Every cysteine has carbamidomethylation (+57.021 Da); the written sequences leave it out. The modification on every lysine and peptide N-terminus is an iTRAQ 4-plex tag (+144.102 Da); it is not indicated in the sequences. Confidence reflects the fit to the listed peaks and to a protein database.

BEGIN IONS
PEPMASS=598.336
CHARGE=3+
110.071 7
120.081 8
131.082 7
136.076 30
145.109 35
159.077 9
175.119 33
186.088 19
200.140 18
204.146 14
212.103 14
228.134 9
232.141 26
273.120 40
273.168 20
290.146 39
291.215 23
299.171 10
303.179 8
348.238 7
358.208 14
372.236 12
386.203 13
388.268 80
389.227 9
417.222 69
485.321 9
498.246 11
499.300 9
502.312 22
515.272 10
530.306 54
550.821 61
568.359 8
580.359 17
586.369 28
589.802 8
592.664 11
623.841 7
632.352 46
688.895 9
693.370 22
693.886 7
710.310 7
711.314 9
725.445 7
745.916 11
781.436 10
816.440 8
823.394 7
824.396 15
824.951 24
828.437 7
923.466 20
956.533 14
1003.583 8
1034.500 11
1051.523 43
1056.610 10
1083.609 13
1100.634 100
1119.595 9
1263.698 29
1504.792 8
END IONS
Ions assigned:
- 291.215: y1
- 388.268: y2
- 586.369: y4
- 1003.583: y7
- 1100.634: y8
- 550.821: y8^2
- 1263.698: y9
- 632.352: y9^2
- 688.895: y10^2
- 745.916: y11^2
- 781.436: y12^2
- 232.141: b1
- 303.179: b2
- 417.222: b3
- 530.306: b4
- 693.370: b5
- 568.359: y4-H2O
- 725.445: y5-NH3
- 1083.609: y8-NH3
- 623.841: y9-NH3^2
- 1034.500: b8-NH3
- 204.146: a1
- 389.227: a3
- 502.312: a4
- 592.664: precursor-NH3^3
- 186.088: int AN
- 200.140: int NI-CO
- 212.103: int PN
- 228.134: int NI
- 299.171: int ANI
- 515.272: int PNFR
- 120.081: immonium F
- 136.076: immonium Y
- 145.109: intact tag
Peptide matches:
* SANIYPNFRPTPK - confident, 99%
Chemical formula: C77[13C]6H129N21[15N]2O21
Intensity explained: 65%
Bond coverage: 9 of 12
Source protein: NADH dehydrogenase [ubiquinone] 1 beta subcomplex subunit 4 (Ndufb4, Q9CQC7)

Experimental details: Derived from Mus musculus. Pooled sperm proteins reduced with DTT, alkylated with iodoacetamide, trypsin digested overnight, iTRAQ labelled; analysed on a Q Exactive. Conditions of this sample: material: sperm; itraq mix: Cmtm4 knockout and wild type. Enzymatic digestion was performed using trypsin. The experiment used Q Exactive as its mass spectrometer.